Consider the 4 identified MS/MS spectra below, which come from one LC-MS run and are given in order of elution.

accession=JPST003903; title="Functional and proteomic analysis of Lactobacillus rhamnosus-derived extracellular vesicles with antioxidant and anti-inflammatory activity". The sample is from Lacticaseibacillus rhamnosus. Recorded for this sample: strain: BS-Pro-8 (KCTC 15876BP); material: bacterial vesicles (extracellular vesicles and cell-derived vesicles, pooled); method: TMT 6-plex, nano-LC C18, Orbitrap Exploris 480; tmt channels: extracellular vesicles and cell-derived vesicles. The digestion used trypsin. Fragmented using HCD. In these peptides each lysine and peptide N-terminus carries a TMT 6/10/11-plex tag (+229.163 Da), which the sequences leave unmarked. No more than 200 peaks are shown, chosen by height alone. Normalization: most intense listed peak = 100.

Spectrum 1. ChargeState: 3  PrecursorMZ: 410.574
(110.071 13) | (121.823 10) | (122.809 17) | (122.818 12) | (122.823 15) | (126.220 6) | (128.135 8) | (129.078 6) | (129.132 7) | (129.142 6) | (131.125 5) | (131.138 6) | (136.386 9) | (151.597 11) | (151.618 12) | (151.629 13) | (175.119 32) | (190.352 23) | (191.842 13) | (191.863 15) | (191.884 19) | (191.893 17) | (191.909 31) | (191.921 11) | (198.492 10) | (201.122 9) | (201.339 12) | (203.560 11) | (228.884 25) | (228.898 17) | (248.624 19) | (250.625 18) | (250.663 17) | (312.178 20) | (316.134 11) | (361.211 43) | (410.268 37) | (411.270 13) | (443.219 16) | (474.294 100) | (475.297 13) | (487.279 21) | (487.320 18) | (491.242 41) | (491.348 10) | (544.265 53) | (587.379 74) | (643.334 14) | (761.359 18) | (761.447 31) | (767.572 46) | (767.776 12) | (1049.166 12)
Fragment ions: y1+ 175.119 | y2+ 312.178 | y3+ 443.219 | y4+ 544.265 | y5+ 643.334 | b1+ 361.211 | b2+ 474.294 | b3+ 587.379 | immonium H 110.071 | reporter ion 128.135 | reporter ion 129.132 | reporter ion 129.142 | reporter ion 131.138 | b2+ isotope 475.297
Candidate peptides:
1. MILVTMHR (0.98)
Explained intensity: 38%

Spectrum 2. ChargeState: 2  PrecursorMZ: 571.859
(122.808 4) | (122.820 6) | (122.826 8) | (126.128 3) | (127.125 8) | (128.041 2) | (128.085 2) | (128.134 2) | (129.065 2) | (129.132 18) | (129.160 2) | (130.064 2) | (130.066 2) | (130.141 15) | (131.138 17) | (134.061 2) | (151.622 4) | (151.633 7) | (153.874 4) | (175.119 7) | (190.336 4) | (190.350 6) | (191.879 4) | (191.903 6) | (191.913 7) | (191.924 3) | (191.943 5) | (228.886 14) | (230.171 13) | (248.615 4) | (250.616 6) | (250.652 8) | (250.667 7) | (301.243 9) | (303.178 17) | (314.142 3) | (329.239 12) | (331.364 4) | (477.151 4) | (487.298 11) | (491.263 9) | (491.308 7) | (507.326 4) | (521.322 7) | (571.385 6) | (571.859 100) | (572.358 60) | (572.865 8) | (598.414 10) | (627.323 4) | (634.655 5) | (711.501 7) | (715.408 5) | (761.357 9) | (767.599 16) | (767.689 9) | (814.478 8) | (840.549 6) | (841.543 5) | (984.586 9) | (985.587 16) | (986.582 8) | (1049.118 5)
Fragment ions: y1+ 175.119 | y2+ 303.178 | y6+ 715.408 | y7+ 814.478 | b1+ 329.239 | b4+ 598.414 | b5+ 711.501 | a1+ 301.243 | precursor++ 571.859 | cleaved tag 230.171 | reporter ion 126.128 | reporter ion 127.125 | reporter ion 128.134 | reporter ion 129.132 | reporter ion 130.141 | reporter ion 131.138 | precursor++ isotope 572.358
Candidate peptides:
1. VVGLLEQR (0.85)
Explained intensity: 53%

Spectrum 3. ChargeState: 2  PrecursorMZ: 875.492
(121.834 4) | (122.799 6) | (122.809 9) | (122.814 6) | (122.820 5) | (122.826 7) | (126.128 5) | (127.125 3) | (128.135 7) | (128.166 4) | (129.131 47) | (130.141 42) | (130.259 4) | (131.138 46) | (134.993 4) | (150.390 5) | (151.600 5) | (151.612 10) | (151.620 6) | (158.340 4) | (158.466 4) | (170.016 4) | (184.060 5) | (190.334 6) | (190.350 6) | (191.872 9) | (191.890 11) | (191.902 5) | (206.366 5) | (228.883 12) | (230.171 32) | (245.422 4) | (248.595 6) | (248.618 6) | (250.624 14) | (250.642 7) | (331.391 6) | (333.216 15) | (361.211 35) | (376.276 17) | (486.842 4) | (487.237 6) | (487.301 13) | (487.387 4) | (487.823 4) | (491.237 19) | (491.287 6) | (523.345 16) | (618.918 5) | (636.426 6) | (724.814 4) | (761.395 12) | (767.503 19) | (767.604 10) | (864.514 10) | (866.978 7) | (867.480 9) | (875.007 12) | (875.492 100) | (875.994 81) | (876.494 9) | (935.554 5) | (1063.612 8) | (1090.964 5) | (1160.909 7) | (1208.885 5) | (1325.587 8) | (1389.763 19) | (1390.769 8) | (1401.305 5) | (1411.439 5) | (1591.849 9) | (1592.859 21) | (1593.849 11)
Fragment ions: y1+ 376.276 | y2+ 523.345 | y3+ 636.426 | y5+ 864.514 | y6+ 935.554 | y7+ 1063.612 | y10+ 1389.763 | b1+ 361.211 | a1+ 333.216 | precursor-NH3++ 866.978 | precursor++ 875.492 | cleaved tag 230.171 | reporter ion 126.128 | reporter ion 127.125 | reporter ion 128.135 | reporter ion 129.131 | reporter ion 130.141 | reporter ion 131.138 | precursor-NH3++ isotope 867.480 | precursor++ isotope 875.994 | precursor++ 2nd isotope 876.494 | y10+ isotope 1390.769
Candidate peptides:
1. MPTQQANNIFK (0.90)
Explained intensity: 58%

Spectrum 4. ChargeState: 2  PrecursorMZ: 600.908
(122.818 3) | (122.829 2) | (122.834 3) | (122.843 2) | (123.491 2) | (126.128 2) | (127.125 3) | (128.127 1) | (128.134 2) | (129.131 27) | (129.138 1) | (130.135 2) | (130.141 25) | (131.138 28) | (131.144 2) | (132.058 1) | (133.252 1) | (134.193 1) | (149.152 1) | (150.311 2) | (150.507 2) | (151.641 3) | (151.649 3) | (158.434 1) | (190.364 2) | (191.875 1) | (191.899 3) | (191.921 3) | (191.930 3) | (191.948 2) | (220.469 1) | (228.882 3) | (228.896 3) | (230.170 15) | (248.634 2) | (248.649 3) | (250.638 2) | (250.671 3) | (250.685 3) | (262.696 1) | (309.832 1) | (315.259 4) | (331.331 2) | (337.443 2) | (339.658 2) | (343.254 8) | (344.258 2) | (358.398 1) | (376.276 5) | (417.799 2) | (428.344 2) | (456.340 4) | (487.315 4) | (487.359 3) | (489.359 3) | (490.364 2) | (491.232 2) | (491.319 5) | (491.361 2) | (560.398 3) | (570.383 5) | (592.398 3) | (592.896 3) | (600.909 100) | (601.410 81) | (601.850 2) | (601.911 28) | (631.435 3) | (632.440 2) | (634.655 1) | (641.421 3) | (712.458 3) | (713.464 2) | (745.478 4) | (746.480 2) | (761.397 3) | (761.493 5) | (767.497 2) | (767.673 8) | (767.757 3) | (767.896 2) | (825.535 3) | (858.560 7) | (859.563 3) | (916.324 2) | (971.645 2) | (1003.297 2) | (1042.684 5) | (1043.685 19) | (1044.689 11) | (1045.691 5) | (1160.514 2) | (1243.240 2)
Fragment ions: y1+ 376.276 | y2+ 489.359 | y3+ 560.398 | y4+ 631.435 | y5+ 745.478 | y6+ 858.560 | b1+ 343.254 | b2+ 456.340 | b3+ 570.383 | b4+ 641.421 | b5+ 712.458 | b6+ 825.535 | a1+ 315.259 | a2+ 428.344 | precursor-NH3++ 592.398 | precursor++ 600.909 | cleaved tag 230.170 | reporter ion 126.128 | reporter ion 127.125 | reporter ion 128.127 | reporter ion 128.134 | reporter ion 129.131 | reporter ion 129.138 | reporter ion 130.135 | reporter ion 130.141 | reporter ion 131.138 | reporter ion 131.144 | b1+ isotope 344.258 | precursor-NH3++ isotope 592.896 | precursor++ isotope 601.410 | precursor++ 2nd isotope 601.911 | y4+ isotope 632.440 | b5+ isotope 713.464 | y5+ isotope 746.480 | y6+ isotope 859.563
Candidate peptides:
1. LLNAALK (0.90)
Explained intensity: 70%